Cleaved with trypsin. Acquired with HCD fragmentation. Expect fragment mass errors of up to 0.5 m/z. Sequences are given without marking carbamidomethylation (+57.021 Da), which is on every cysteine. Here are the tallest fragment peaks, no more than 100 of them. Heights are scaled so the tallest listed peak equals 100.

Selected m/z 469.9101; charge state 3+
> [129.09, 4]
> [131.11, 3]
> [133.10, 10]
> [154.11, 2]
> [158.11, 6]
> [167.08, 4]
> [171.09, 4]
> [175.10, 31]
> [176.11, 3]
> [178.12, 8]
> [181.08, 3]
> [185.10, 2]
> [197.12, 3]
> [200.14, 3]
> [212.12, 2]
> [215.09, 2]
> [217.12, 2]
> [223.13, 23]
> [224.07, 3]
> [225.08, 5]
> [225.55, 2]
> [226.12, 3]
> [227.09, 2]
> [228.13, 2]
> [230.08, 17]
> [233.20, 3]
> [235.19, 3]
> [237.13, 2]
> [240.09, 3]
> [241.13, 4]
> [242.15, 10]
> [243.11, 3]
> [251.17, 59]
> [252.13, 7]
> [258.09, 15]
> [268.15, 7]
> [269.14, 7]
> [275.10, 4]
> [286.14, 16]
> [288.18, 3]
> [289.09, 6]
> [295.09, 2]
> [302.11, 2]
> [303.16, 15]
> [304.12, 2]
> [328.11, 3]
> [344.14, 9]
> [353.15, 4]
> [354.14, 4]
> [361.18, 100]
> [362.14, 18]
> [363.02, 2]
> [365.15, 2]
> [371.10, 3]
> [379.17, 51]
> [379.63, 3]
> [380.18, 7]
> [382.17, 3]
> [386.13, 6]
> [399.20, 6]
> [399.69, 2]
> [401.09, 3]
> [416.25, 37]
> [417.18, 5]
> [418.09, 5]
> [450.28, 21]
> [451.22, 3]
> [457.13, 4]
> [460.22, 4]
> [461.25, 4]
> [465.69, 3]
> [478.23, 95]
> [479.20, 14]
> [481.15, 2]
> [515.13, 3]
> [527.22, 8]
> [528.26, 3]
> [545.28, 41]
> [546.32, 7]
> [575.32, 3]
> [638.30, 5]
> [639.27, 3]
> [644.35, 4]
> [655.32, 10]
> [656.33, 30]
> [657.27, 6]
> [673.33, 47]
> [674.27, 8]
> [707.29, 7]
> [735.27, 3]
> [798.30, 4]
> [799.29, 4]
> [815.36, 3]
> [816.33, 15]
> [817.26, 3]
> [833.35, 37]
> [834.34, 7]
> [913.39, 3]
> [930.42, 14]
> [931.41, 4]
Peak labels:
175.10: y1
223.13: a2
251.17: b2
286.14: y2-NH3
303.16: y2
361.18: b3-H2O
379.17: b3
416.25: y3
450.28: a4
460.22: b4-H2O
461.25: b4-NH3
478.23: b4
479.20: b4 isotope
527.22: y4-H2O
545.28: y4
546.32: y4 isotope
575.32: b5
655.32: y5-H2O
673.33: y5
674.27: y5 isotope
735.27: b6
816.33: y6-NH3
817.26: y6-NH3 isotope
833.35: y6
834.34: y6 isotope
930.42: y7
931.41: y7 isotope
ID: HLQVPCQELQR 99%
Modified residues: only the fixed ones; Precursor mass error: -0.3 ppm; Intensity explained: 66%; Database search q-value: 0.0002; Observed mass: 1406.708 Da; Residues whose order the peaks leave open: H1-L2